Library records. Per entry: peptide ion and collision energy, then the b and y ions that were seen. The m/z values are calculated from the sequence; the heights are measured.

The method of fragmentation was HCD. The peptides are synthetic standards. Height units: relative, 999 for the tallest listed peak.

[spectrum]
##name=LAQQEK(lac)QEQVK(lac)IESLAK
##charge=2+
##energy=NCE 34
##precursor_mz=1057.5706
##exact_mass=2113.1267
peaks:
(147.11, 174) (y1)
(185.13, 225) (b2)
(218.15, 415) (y2)
(313.19, 340) (b3)
(331.23, 113) (y3)
(418.27, 612) (y4)
(441.25, 104) (b4)
(547.31, 857) (y5)
(570.29, 194) (b5)
(660.39, 682) (y6)
(770.40, 130) (b6)
(860.51, 999) (y7)
(898.46, 105) (b7)
(959.58, 405) (y8)
(1027.51, 140) (b8)
(1087.64, 418) (y9)
(1155.56, 126) (b9)
(1216.68, 544) (y10)
(1254.63, 93) (b10)
(1344.74, 546) (y11)
(1544.85, 495) (y12)
(1673.90, 219) (y13)

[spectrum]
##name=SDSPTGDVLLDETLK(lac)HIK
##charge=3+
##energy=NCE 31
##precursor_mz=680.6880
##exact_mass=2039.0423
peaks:
(147.11, 399) (y1)
(203.07, 999) (b2)
(260.20, 87) (y2)
(290.10, 260) (b3)
(355.73, 81) (y5^2)
(387.15, 8) (b4)
(397.26, 260) (y3)
(406.26, 114) (y6^2)
(470.78, 55) (y7^2)
(528.29, 59) (y8^2)
(545.22, 20) (b6)
(584.83, 32) (y9^2)
(597.37, 329) (y4)
(660.25, 66) (b7)
(690.91, 46) (y11^2)
(710.46, 131) (y5)
(776.93, 190) (y13^2)
(811.50, 212) (y6)
(822.40, 20) (b15^2)
(827.46, 239) (y14^2)
(875.98, 186) (y15^2)
(919.50, 251) (y16^2)
(940.55, 205) (y7)
(985.48, 10) (b10)
(1055.57, 289) (y8)
(1168.66, 282) (y9)
(1281.74, 96) (y10)
(1380.81, 81) (y11)
(1552.86, 6) (y13)
(1653.91, 15) (y14)

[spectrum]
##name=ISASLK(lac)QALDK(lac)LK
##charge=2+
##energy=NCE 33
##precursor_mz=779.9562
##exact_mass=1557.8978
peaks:
(147.11, 182) (y1)
(201.12, 299) (b2)
(260.20, 142) (y2)
(272.16, 89) (b3)
(359.19, 274) (b4)
(436.25, 60) (b8^2)
(444.26, 218) (y7^2)
(460.31, 384) (y3)
(472.28, 123) (b5)
(544.32, 139) (y8^2)
(575.34, 420) (y4)
(600.86, 37) (y9^2)
(672.39, 51) (b6)
(688.42, 424) (y5)
(723.41, 36) (y12^2)
(759.46, 874) (y6)
(800.45, 18) (b7)
(871.49, 197) (b8)
(887.52, 711) (y7)
(1087.64, 999) (y8)
(1099.60, 35) (b10)
(1200.72, 334) (y9)
(1287.75, 410) (y10)
(1299.72, 23) (b11)
(1358.79, 295) (y11)
(1445.82, 165) (y12)

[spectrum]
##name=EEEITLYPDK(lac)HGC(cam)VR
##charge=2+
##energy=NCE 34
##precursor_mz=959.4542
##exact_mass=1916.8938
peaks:
(175.12, 569) (y1)
(259.09, 735) (b2)
(388.14, 999) (b3)
(501.22, 166) (b4)
(602.27, 331) (b5)

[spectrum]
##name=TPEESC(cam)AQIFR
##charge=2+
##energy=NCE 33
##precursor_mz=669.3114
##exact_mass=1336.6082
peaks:
(175.12, 999) (y1)
(199.11, 425) (b2)
(322.19, 157) (y2)
(328.15, 126) (b3)
(435.27, 118) (y3)
(457.19, 74) (b4)
(563.33, 92) (y4)
(618.79, 528) (y10^2)
(634.37, 197) (y5)
(794.40, 236) (y6)
(881.43, 646) (y7)
(1010.47, 828) (y8)
(1139.52, 644) (y9)
(1236.57, 105) (y10)